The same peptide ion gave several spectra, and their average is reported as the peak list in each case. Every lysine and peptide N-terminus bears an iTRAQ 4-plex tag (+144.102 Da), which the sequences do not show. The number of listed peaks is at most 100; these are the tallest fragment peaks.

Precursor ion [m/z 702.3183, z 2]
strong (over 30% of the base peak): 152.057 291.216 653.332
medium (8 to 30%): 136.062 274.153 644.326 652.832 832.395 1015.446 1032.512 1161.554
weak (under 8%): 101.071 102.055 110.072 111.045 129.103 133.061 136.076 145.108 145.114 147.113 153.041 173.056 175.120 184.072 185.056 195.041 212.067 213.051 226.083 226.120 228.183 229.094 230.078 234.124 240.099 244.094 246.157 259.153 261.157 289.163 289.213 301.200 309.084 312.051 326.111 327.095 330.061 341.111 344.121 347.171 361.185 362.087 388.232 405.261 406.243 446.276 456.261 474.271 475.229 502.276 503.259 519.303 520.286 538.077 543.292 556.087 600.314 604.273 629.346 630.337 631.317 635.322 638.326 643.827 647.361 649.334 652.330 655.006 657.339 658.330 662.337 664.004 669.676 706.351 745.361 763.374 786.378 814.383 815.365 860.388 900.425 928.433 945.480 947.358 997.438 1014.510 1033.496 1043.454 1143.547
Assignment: ESLS[Phospho]GGENDK
Certainty: 0.99
Formula: C48[13C]6H91N14[15N]2O25P
Explained intensity: 54%
Backbone bonds with an ion: 9 of 9
Order taken from the database: none
Ions assigned:
291.216 → y1
406.243 → y2
520.286 → y3
649.334 → y4
706.351 → y5
763.374 → y6
1043.454 → y8
274.153 → b1
361.185 → b2
474.271 → b3
388.232 → y2-H2O
502.276 → y3-H2O
503.259 → y3-NH3
631.317 → y4-H2O
745.361 → y6-H2O
832.395 → y7-H3PO4
945.480 → y8-H3PO4
1032.512 → y9-H3PO4
456.261 → b3-H2O
543.292 → b4-H3PO4
600.314 → b5-H3PO4
657.339 → b6-H3PO4
786.378 → b7-H3PO4
900.425 → b8-H3PO4
1015.446 → b9-H3PO4
246.157 → a1
446.276 → a3
653.332 → precursor-H3PO4++
226.083 → EN-H2O internal
230.078 → ND internal
244.094 → EN internal
102.055 → imm(E)
145.108 → intact tag

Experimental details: Source organism: Plasmodium falciparum. Fragmentation method: HCD.